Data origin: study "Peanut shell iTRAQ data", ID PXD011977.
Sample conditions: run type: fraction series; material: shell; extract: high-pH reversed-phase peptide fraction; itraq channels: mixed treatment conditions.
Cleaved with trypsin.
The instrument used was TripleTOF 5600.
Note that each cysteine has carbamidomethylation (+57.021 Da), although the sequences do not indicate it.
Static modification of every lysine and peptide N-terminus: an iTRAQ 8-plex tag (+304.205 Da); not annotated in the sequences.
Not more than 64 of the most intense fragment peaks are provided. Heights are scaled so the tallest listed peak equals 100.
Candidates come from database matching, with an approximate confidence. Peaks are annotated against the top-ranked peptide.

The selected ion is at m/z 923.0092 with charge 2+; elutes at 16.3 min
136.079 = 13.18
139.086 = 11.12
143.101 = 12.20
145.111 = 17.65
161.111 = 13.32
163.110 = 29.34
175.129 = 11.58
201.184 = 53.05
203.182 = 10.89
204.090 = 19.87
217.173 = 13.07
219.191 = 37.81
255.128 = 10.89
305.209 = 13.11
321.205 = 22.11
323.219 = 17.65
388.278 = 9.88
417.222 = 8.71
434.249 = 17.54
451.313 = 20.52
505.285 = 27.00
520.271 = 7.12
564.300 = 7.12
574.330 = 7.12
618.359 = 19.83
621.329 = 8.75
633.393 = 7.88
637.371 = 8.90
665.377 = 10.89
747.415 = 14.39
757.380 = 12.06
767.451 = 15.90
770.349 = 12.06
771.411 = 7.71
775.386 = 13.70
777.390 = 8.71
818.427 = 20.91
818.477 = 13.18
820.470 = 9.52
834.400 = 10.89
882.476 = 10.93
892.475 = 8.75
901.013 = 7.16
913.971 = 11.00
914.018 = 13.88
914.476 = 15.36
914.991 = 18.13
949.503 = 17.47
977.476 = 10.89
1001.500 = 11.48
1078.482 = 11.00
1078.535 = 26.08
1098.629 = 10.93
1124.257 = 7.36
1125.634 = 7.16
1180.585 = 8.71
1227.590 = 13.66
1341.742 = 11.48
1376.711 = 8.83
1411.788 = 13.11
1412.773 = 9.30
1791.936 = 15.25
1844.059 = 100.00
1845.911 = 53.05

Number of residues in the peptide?
Number of residues: 11.

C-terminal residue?
K, that is, lysine.

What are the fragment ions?
451.313 (y1); 767.451 (y4); 1227.590 (y8); 434.249 (b1); 505.285 (b2); 747.415 (b4); 949.503 (b6); 1078.535 (b7); 913.971 (p-H2O++); 914.476 (p-NH3++); 305.209 (tag ion)

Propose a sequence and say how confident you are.
1) EALEAMETQSK (prob. 0.99)

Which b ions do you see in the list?
b1, b2, b4, b6 and b7.

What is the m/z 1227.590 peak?
The signal at m/z 1227.590 is annotated y8: the last 8 residues (EAMETQSK), charge 1+.

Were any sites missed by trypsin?
No site was missed.

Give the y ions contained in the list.
y1, y4 and y8.